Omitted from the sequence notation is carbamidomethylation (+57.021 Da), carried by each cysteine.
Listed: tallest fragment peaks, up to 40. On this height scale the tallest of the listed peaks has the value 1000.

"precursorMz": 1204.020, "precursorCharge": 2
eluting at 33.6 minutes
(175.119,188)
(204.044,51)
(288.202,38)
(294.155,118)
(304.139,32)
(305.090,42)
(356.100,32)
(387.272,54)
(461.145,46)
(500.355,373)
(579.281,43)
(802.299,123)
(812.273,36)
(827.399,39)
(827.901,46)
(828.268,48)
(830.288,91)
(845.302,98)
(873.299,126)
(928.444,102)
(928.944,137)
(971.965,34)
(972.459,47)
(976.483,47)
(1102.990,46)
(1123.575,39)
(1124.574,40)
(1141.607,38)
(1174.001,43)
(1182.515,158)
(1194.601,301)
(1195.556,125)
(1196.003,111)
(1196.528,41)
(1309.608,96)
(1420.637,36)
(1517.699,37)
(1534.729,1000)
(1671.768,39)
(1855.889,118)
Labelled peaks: 175.119 [y(1)] | 288.202 [y(2)] | 387.272 [y(3)] | 500.355 [y(4)] | 976.483 [y(8)] | 1123.575 [y(9)] | 1194.601 [y(10)] | 1309.608 [y(11)] | 1534.729 [y(13)] | 1671.768 [y(14)] | 1855.889 [y(16)] | 928.444 [y(16) 2+] | 971.965 [y(17) 2+] | 204.044 [b(1)] | 305.090 [b(2)] | 873.299 [b(7)] | 1420.637 [y(12)-NH3] | 1517.699 [y(13)-NH3] | 827.399 [y(14)-H2O 2+] | 827.901 [y(14)-NH3 2+] | 845.302 [a(7)] | 928.944 [y(16) 2+ isotope] | 972.459 [y(17) 2+ isotope] | 1124.574 [y(9) isotope]
Interpretation: (+43.01)-CTCSPSHPQDAFCNSDIVIR, 99%
Elemental formula: C97H151N31O35S3; Theoretical neutral mass: 2406.0151 Da; Bond coverage: 14 of 19; Protein's organism: Homo sapiens; Order taken from the database: P5-S6, P8-Q9, C13-D16

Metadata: The sample was taken from Homo sapiens. Conditions of this sample: material: lung tissue; clinical group: lung squamous cell carcinoma tumor; method: label-free LC-MS/MS, Q Exactive, basic reversed-phase fractionation; fraction: bRPLC fraction 01. Note that fragmentation was by HCD.